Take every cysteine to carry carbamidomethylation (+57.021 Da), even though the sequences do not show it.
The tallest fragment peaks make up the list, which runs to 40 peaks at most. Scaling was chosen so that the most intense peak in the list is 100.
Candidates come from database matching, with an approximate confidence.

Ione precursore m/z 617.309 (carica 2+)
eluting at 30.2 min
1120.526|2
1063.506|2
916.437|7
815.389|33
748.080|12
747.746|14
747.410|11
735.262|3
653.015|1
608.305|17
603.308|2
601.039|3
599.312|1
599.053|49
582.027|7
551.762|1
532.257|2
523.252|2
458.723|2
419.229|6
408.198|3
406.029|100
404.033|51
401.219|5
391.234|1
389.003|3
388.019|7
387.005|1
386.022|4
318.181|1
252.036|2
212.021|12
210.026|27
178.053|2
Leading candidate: IGFTPDEEIGR (prob. 99%)
Elemental formula: C54H84N14O19 | Theoretical neutral mass: 1232.6037 Da | Explained intensity: 22% | Bond coverage: 5 of 10 | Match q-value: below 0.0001 | From protein: Peptidase T (pepT, P65805) | Organism: Staphylococcus aureus | Neutral mass: 1232.603 Da | Stretches of unproven order: P5-D6, E7-R11
Peak annotations:
1120.526|2 y10
1063.506|2 y9
916.437|7 y8
815.389|33 y7
748.080|12 ?
747.746|14 ?
747.410|11 ?
735.262|3 ?
653.015|1 ?
608.305|17 precursor-H2O++
603.308|2 y5
601.039|3 ?
599.312|1 ?
599.053|49 ?
582.027|7 ?
551.762|1 y10-H2O++
532.257|2 y9++
523.252|2 y9-H2O++
458.723|2 y8++
419.229|6 b4
408.198|3 y7++
406.029|100 ?
404.033|51 ?
401.219|5 b4-H2O
391.234|1 a4
389.003|3 ?
388.019|7 ?
387.005|1 ?
386.022|4 ?
318.181|1 b3
252.036|2 ?
212.021|12 ?
210.026|27 ?
178.053|2 ?

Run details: Derived from Staphylococcus aureus. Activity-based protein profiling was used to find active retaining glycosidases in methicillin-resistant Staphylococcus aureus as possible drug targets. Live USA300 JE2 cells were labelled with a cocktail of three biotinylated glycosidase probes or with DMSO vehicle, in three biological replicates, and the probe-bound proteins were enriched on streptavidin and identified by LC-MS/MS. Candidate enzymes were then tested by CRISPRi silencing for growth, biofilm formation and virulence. The sample: strain: USA300 JE2; material: cells; medium: tryptic soy agar with 100 mM MgCl2; time: 24 h growth; extract: streptavidin enrichment of probe-labelled proteins. For digestion, trypsin was used. Run on LTQ Orbitrap, fragmented with CID.